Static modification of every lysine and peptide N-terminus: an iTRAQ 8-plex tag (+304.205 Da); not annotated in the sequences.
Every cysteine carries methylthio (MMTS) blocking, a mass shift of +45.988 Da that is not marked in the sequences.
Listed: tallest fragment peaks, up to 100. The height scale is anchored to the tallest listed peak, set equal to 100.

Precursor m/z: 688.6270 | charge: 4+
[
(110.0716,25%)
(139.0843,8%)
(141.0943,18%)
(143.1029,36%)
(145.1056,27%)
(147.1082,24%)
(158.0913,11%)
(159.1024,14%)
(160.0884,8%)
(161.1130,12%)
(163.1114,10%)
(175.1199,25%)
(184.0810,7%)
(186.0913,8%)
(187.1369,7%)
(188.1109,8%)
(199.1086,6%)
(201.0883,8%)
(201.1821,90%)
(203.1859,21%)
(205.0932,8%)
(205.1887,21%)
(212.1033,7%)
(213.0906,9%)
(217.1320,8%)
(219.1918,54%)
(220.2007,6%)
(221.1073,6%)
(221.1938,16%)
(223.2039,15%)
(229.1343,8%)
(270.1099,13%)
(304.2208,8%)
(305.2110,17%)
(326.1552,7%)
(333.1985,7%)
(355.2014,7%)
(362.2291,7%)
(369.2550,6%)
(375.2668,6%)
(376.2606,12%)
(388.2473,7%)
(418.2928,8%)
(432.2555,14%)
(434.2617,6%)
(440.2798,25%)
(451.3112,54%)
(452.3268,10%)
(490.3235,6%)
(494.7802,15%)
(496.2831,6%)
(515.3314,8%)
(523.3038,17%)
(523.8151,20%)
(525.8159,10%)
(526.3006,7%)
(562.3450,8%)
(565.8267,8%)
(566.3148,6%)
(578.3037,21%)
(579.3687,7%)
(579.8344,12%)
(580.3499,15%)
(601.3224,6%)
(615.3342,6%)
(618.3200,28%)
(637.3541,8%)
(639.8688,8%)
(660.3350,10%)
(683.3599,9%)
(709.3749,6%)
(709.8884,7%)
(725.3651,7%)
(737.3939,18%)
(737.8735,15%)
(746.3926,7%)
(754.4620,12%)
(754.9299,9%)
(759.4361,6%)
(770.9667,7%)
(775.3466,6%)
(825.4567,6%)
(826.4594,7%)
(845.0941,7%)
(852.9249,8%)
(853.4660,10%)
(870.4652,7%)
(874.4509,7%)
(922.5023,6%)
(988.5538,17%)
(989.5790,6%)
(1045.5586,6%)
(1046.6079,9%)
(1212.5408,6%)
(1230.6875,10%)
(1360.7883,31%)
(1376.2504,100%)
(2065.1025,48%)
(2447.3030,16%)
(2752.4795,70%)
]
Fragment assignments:
y1	175.1199
y4	432.2555
y6	618.3200
y7²⁺	525.8159
y9²⁺	639.8688
b6	988.5538
b6²⁺	494.7802
b7	1045.5586
b8²⁺	579.8344
b11²⁺	737.3939
y1-NH3	158.0913
b2-NH3	515.3314
b4-NH3	759.4361
parent²⁺	1376.2504
intact tag	305.2110
Leading candidate: ARPFPDGLAEDIDKGEVSAR (probable, 90%)
Modifications: only the fixed ones
Formula: C106[13C]14H195N33[15N]2O38
Calculated monoisotopic mass: 2750.4813 Da
Share of listed intensity explained: 20%
Bonds covered: 8 of 19
Protein: Elongation factor 2 (EEF2, P13639)
Position in protein: 606-625
Organism: Homo sapiens
Precursor neutral mass: 2750.479 Da
Order not shown by the fragments: A1-D6, A9-D11, I12-D13, G15-E16, V17-A19

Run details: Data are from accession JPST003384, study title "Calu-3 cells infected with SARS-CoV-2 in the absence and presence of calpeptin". Sample species: Homo sapiens. Conditions of this sample: strain: Calu-3; material: cells. The proteins had been digested by trypsin. Acquired on TripleTOF 5600.